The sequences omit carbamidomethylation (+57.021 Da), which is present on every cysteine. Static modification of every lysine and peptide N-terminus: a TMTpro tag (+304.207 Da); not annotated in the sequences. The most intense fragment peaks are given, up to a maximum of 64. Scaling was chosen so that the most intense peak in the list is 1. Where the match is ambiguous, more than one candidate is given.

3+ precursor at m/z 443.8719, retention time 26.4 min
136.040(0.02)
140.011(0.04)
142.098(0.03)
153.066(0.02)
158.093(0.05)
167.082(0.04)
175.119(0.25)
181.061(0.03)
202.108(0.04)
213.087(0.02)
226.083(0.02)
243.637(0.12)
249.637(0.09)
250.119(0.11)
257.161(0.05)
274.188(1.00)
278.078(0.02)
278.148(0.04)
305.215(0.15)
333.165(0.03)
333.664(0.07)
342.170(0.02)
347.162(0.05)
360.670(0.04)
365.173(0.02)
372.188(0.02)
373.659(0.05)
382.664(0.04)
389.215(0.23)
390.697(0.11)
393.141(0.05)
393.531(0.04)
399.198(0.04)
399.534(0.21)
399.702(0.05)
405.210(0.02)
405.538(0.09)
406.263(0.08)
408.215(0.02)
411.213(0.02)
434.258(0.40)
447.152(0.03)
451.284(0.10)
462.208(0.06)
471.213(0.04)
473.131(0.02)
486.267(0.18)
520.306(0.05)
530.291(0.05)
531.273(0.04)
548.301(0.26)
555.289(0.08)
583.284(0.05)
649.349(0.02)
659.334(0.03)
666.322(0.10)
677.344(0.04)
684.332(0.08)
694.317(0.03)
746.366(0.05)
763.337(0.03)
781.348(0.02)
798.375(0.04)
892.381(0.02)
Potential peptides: {"ENES(+79.97)PDVR": "99%"}
PTMs: phosphorylation on S4
Molecular formula: C45[13C]7H86N13[15N]2O23P
Theoretical neutral mass: 1328.5934 Da
Taxon: Homo sapiens
Residues whose order the peaks leave open: none
Identified fragments: y1-NH3 158.093, y1 175.119, internal-PD 213.087, y4++ 243.637, y2-NH3 257.161, y2 274.188, y5-H3PO4++ 278.148, tag ion 305.215, y3-NH3 372.188, y3 389.215, a1 406.263, p-H3PO4+++ 411.213, b1 434.258, y4 486.267, a2 520.306, b2-H2O 530.291, b2-NH3 531.273, b2 548.301, y5-H3PO4 555.289, a3 649.349, b3-H2O 659.334, b3 677.344, y6-H3PO4 684.332, b4-H3PO4 746.366, y7-H3PO4 798.375

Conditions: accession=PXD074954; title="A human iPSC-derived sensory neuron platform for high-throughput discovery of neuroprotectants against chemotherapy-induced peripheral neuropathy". The sample comes from Homo sapiens. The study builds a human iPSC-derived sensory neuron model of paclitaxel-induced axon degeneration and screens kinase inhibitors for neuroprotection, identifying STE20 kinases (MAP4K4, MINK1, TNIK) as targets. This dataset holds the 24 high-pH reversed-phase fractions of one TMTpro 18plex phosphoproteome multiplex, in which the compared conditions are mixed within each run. Proteins were digested with trypsin. Measured on Orbitrap Ascend (HCD).